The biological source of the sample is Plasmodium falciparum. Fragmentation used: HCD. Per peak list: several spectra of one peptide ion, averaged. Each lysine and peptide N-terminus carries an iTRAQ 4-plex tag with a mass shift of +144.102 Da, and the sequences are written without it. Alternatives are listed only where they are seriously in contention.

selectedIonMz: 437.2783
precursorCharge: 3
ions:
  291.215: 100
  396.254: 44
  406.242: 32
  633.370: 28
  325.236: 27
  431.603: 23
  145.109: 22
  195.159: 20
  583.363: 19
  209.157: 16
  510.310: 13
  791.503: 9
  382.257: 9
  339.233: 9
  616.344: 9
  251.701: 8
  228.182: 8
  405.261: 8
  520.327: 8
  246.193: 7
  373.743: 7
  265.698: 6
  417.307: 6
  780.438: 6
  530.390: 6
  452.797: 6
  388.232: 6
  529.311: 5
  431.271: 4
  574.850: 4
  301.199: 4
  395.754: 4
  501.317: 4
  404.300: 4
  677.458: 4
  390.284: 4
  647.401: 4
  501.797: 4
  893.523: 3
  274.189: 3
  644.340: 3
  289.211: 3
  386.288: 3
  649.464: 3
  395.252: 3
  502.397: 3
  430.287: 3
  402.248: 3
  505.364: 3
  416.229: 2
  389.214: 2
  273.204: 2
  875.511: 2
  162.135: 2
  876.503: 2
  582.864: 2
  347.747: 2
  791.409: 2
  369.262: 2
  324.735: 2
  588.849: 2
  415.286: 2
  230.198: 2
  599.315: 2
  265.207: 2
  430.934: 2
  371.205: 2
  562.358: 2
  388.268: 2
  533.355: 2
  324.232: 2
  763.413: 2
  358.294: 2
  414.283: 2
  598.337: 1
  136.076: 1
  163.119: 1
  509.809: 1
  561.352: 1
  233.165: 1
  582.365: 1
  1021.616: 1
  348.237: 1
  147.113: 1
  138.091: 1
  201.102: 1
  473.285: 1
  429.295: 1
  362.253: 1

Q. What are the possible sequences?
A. KLFNLDK (0.99)

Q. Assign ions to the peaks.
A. 291.215 is y1; 406.242 is y2; 633.370 is y4; 780.438 is y5; 893.523 is y6; 417.307 is b1; 209.157 is b1++; 530.390 is b2; 265.698 is b2++; 677.458 is b3; 339.233 is b3++; 791.503 is b4; 396.254 is b4++; 452.797 is b5++; 510.310 is b6++; 273.204 is y1-H2O; 274.189 is y1-NH3; 388.232 is y2-H2O; 389.214 is y2-NH3; 501.317 is y3-H2O; 616.344 is y4-NH3; 763.413 is y5-NH3; 875.511 is y6-H2O; 876.503 is y6-NH3; 501.797 is b6-NH3++; 502.397 is a2; 649.464 is a3; 431.271 is prec-H2O+++; 431.603 is prec-NH3+++; 145.109 is intact tag